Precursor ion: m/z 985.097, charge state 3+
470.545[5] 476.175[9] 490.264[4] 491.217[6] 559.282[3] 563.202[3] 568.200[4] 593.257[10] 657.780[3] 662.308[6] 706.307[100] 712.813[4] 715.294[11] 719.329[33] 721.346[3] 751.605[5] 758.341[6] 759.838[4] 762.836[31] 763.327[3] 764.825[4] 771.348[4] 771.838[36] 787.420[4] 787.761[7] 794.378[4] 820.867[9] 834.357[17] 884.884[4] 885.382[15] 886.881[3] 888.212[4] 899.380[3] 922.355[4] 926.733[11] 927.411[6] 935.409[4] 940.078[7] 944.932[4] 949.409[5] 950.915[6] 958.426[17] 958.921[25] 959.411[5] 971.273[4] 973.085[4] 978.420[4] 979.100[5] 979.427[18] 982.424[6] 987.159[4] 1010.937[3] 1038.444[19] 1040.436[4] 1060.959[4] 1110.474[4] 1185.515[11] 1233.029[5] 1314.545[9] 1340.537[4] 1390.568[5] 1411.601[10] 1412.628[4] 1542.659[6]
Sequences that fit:
1. TGW(+15.99)DLVGHTSEDDLPEFGFDGGDSEVR (prob. 0.35)
Observed mass: 2952.269 Da
What each peak is: [(706.307, "y(13)++"), (771.838, "b(14)++"), (719.329, "y(7)"), (762.836, "b(14)-H2O++"), (958.921, "b(17)++ iso1"), (1038.444, "y(10)"), (979.427, "precursor-NH3+++"), (834.357, "y(8)"), (958.426, "b(17)++"), (1185.515, "y(11)"), (715.294, "b(13)++"), (1411.601, "y(13)"), (593.257, "y(11)++"), (476.175, "b(4)"), (1314.545, "b(12)"), (491.217, "y(9)++"), (1542.659, "b(14)"), (662.308, "y(6)"), (979.100, "precursor-H2O+++"), (949.409, "b(17)-H2O++"), (1340.537, "b(25)++"), (490.264, "y(4)"), (884.884, "b(16)++"), (657.780, "b(12)++")]

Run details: Organism: Mycobacterium phage Bxb1. Pelleted phage particles lysed in 5% SDS/TEAB, S-trap trypsin digestion, desalting; nanoElute 2 with Aurora C18 column, 60 min gradient, timsTOF Pro 2 DDA-PASEF. Recorded for this sample: material: purified phage particles; extract: SDS lysate, S-trap tryptic digest. Proteins were cut into peptides with trypsin. These spectra were measured on timsTOF Pro 2.